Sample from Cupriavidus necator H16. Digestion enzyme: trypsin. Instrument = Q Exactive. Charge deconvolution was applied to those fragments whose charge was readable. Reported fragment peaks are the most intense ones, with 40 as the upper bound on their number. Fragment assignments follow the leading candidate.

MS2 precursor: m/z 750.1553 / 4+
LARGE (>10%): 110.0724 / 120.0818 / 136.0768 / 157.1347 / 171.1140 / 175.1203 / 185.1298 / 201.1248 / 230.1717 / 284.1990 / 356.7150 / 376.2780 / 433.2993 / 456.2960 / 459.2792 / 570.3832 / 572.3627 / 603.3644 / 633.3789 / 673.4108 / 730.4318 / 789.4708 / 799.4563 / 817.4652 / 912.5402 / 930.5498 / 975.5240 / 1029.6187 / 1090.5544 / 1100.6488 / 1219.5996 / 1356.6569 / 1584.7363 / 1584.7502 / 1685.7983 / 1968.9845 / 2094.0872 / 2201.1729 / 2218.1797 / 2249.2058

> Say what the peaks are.
Imm-H = 110.0724; Imm-F = 120.0818; internal AI-28 = 157.1347; internal VA = 171.1140; y1 = 175.1203; internal AI = 185.1298; internal SI = 201.1248; tag ion = 230.1717; internal IVA = 284.1990; y4 = 456.2960; b2 = 459.2792; b3 = 572.3627; y5 = 603.3644; b4 = 673.4108; b5 = 730.4318; a6 = 789.4708; b6-18 = 799.4563; b6 = 817.4652; b7-18 = 912.5402; b7 = 930.5498; y9 = 975.5240; b8 = 1029.6187; y10 = 1090.5544; b9 = 1100.6488; y11 = 1219.5996; y12 = 1356.6569; y14 = 1584.7502; y15 = 1685.7983; y18 = 1968.9845

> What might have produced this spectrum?
[TMT6plex]-TQITGSIVAIVTPMHEDGSLDFPALR
Confidence: 0.99

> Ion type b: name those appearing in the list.
b2, b3, b4, b5, b6, b7, b8 and b9.

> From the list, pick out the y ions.
y1, y4, y5, y9, y10, y11, y12, y14, y15 and y18.